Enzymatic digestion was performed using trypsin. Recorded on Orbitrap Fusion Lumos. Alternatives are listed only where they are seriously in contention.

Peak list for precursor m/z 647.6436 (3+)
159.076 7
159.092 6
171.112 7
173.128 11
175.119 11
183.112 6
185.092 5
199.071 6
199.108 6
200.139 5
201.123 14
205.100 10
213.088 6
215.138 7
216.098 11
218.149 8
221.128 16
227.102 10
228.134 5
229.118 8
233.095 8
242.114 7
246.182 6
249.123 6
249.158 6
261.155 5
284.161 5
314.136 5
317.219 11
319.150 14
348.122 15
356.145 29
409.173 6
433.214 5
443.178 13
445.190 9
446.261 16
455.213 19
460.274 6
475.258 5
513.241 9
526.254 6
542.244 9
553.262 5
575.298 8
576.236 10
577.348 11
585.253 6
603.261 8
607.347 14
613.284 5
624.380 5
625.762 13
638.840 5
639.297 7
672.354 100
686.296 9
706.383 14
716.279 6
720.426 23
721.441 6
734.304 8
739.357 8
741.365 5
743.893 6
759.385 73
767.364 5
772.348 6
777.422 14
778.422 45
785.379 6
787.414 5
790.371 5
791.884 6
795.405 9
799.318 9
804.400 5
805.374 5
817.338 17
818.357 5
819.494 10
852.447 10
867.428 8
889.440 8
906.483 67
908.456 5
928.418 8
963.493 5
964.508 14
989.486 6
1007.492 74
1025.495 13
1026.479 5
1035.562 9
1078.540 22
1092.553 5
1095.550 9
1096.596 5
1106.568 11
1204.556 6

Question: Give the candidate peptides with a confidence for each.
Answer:
1) MTDLDSATVTFSPEEVAK, probability 99%

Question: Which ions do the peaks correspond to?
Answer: 218.149 -> y2, 317.219 -> y3, 446.261 -> y4, 575.298 -> y5, 672.354 -> y6, 759.385 -> y7, 1007.492 -> y9, 1106.568 -> y10, 233.095 -> b2, 348.122 -> b3, 576.236 -> b5, 734.304 -> b7, 200.139 -> y2-H2O, 201.123 -> y2-NH3, 741.365 -> y7-H2O, 889.440 -> y8-NH3, 989.486 -> y9-H2O, 817.338 -> b8-H2O, 205.100 -> a2, 314.136 -> int. SPE, 356.145 -> int. PEE, 443.178 -> int. SPEE, 445.190 -> int. TDLD, 455.213 -> int. PEEV

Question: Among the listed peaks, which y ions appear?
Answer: y2, y3, y4, y5, y6, y7, y9 and y10.

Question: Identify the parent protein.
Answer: DUF4795 domain-containing protein (g.27942, A0A1B6GVF0, Cuerna arida), residues 38 to 55.

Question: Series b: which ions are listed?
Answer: b2, b3, b5 and b7.